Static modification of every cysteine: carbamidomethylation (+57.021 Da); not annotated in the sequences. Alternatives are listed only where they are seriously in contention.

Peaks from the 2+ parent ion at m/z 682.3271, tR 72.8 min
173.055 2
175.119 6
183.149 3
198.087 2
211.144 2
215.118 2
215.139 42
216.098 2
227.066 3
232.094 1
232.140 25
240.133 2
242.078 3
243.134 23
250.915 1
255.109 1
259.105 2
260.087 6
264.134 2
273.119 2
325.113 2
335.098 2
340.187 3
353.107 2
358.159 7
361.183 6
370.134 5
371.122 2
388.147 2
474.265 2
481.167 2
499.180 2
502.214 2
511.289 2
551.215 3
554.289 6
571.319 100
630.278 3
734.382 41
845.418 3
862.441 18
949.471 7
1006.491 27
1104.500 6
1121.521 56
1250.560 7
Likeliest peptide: LEDGSQYPLEGR - 99%
Protein match: Multidrug resistance protein MexA (mexA, P52477)
Species: Pseudomonas aeruginosa
Precursor neutral mass: 1362.640 Da
Peak labels:
173.055 2 DG internal
175.119 6 y1
183.149 3 PL-CO internal
198.087 2 SQ-H2O internal
211.144 2 PL internal
215.118 2 none
215.139 42 a2
216.098 2 SQ internal
227.066 3 none
232.094 1 none
232.140 25 y2
240.133 2 none
242.078 3 DGS-H2O internal
243.134 23 b2
250.915 1 none
255.109 1 GSQ-H2O internal
259.105 2 none
260.087 6 DGS internal
264.134 2 none
273.119 2 GSQ internal
325.113 2 none
335.098 2 none
340.187 3 PLE internal
353.107 2 none
358.159 7 b3
361.183 6 y3
370.134 5 none
371.122 2 none
388.147 2 DGSQ internal
474.265 2 y4
481.167 2 none
499.180 2 none
502.214 2 b5
511.289 2 none
551.215 3 none
554.289 6 y5-NH3
571.319 100 y5
630.278 3 b6
734.382 41 y6
845.418 3 y7-NH3
862.441 18 y7
949.471 7 y8
1006.491 27 y9
1104.500 6 y10-NH3
1121.521 56 y10
1250.560 7 y11

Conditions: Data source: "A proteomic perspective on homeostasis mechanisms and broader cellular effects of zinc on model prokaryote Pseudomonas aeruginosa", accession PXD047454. Sample origin: Pseudomonas aeruginosa PAO1. Sample conditions: material: cells; medium: M9 minimal medium; time: 16 h (mid-log phase). Peptides were produced with trypsin as the protease. The measurements were made on Q Exactive.